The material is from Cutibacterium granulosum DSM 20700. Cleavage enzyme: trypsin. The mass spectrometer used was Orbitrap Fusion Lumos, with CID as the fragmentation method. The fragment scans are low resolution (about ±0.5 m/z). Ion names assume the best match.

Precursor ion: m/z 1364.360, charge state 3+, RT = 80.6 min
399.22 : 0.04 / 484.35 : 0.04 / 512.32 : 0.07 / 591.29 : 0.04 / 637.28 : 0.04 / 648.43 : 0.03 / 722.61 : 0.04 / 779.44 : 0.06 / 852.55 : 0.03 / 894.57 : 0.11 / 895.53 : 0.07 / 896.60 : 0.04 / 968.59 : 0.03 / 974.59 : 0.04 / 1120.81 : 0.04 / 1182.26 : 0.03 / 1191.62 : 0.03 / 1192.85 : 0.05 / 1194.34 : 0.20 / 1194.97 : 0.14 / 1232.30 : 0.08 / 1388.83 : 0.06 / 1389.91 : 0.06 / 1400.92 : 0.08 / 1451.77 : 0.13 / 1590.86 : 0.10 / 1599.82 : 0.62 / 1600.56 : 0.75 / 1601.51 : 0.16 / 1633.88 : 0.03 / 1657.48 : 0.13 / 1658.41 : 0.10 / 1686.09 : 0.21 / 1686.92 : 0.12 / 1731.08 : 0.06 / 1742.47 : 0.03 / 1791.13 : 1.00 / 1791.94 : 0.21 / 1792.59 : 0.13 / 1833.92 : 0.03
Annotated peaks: {"399.22": "b4", "484.35": "a5", "512.32": "b5", "591.29": "b6-H2O", "637.28": "y11^2", "722.61": "b7", "779.44": "b8", "894.57": "b9", "895.53": "b9 iso1", "1120.81": "b23-H2O^2", "1191.62": "b12", "1194.34": "y35^3", "1388.83": "y12", "1389.91": "y12 iso1", "1833.92": "y17"}
Matches:
#1 AVLDLPLGDPSLTAPAVVMANVLGGSEDDLTGALQHC[Carbamidomethyl]FAR - low, 60%